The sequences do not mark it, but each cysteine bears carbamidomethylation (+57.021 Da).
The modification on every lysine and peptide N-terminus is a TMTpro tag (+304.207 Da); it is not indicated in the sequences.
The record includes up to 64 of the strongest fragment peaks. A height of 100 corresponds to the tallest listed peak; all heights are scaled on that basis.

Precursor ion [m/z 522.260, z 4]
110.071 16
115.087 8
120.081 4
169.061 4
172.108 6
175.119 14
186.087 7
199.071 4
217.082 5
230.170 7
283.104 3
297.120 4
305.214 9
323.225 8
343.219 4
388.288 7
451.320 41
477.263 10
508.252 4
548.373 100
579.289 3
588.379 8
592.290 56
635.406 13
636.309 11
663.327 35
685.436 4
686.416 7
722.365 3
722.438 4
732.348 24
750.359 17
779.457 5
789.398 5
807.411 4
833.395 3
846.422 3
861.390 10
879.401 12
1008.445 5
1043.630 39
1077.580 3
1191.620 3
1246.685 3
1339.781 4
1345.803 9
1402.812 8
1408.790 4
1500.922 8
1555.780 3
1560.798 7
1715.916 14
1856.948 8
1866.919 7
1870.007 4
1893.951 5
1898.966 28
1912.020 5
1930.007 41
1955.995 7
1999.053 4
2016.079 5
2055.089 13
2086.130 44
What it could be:
1. GDDASEEGQNGSSPK [0.99]
PTMs: only the fixed ones; Bonds covered: 11 of 14; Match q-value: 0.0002; From protein: Alpha-adducin (Add1, Q63028); Neutral mass: 2085.011 Da
Ion assignments:
451.320	y1
548.373	y2
635.406	y3
722.438	y4
779.457	y5
477.263	b2
592.290	b3
663.327	b4
750.359	b5
879.401	b6
1008.445	b7
732.348	b5-H2O
861.390	b6-H2O
722.365	a5
186.087	int GQ
199.071	int SE-H2O
217.082	int SE
305.214	cleaved tag

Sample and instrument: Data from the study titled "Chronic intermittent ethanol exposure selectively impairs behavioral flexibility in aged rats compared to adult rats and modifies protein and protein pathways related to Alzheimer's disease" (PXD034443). Species sampled: Rattus norvegicus. Experimental condition: material: hippocampus; time: young adult (8 weeks old at start); tmt mix: ethanol gavage and water gavage rats; fraction: 8. Digestion of the proteins employed trypsin. The mass spectrometer used for acquisition was Q Exactive HF.